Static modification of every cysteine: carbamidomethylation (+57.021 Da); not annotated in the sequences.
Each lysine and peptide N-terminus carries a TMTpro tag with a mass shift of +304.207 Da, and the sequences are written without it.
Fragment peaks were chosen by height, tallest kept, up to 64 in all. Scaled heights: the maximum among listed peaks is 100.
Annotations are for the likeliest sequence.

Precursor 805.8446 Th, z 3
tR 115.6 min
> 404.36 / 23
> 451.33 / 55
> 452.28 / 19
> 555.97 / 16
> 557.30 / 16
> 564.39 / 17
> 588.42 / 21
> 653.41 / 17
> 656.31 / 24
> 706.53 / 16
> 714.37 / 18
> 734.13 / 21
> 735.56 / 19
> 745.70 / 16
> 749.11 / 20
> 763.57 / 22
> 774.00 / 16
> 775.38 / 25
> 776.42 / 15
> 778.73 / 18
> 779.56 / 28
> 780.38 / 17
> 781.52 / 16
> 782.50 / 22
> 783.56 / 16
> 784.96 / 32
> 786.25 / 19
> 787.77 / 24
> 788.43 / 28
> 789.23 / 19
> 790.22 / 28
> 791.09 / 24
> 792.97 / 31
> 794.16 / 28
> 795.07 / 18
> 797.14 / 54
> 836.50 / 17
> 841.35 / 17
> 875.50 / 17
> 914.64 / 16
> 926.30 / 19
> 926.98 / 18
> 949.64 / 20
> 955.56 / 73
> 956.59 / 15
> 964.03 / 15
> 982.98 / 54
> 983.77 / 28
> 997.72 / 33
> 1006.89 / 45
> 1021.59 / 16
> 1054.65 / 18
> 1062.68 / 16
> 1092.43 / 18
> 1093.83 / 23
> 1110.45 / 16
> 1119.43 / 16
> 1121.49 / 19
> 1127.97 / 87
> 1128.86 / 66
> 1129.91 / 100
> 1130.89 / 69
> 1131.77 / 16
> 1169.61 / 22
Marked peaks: y1 (451.33); y3 (997.72); y7++ (734.13); y9++ (841.35); y10++ (914.64); y12++ (1006.89); b1 (404.36); b3 (588.42); b4 (735.56); b5 (836.50); b6 (949.64); b7 (1062.68); b9++ (653.41); b12++ (982.98); y1 13C (452.28)
Assignment: VAIFTLINEINKK
Match probability: 0.99
Also possible: none in contention
Elemental formula: C94[13C]21H194N20[15N]6O28; Calculated monoisotopic mass: 2414.5083 Da; Explained intensity: 23%; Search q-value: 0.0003; From protein: Tripartite motif-containing 33 (Trim33, A0ABK0M0K4); Measured neutral mass: 2414.512 Da; Residues the ladder does not order: A2-I3, N8-E9, N11-K12

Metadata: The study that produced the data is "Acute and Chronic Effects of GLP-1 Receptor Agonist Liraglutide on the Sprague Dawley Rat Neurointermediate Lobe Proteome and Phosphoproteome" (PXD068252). Organism(s): Rattus norvegicus. Recorded for this sample: material: neurointermediate lobe of pituitary; strain: Sprague Dawley; fraction: 12. The digest was prepared with trypsin. Fragmentation was carried out by CID, with Orbitrap Fusion Lumos as the instrument. The fragment scans are low resolution (about ±0.5 m/z).